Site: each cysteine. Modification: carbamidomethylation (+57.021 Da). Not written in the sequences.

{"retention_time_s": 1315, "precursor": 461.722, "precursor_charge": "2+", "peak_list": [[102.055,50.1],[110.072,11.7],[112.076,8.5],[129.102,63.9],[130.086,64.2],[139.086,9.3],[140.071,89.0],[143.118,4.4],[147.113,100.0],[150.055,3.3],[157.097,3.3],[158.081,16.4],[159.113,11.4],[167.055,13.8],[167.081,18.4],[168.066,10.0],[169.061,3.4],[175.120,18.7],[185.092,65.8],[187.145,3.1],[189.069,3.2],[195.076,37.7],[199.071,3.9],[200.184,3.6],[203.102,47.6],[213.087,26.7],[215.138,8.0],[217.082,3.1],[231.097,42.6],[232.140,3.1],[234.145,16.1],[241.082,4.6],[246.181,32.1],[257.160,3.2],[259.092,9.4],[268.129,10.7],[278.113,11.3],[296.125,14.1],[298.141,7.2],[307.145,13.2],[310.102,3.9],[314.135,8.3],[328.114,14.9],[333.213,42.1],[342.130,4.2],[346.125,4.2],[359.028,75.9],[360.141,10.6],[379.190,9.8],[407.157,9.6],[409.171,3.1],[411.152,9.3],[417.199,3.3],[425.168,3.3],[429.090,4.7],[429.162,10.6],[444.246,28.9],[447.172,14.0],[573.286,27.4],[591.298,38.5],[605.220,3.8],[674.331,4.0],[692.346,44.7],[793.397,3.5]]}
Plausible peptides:
1. ETTEESVK | 99%
Monoisotopic mass: 921.4291 Da | Share of listed intensity explained: 55% | Backbone bonds with an ion: 6 of 7 | Precursor neutral mass: 921.429 Da
Annotation:
mz,ion
102.06,a1
129.10,y1-H2O
130.09,y1-NH3
147.11,y1
199.07,internal ES-H2O
203.10,a2
213.09,b2-H2O
217.08,internal ES
231.10,b2
241.08,internal EE-H2O
246.18,y2
259.09,internal EE
314.14,b3-H2O
328.11,internal EES-H2O
333.21,y3
342.13,internal TEE-H2O
346.13,internal EES
360.14,internal TEE
444.25,y4-H2O
447.17,internal TEES
573.29,y5-H2O
591.30,y5
674.33,y6-H2O
692.35,y6
793.40,y7

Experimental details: Biological source: Mus musculus. Sample details: strain: C57BL/6J; material: hippocampus; time: 7 days after status epilepticus induction. The proteins were cleaved with trypsin. Instrument for these spectra: Q Exactive.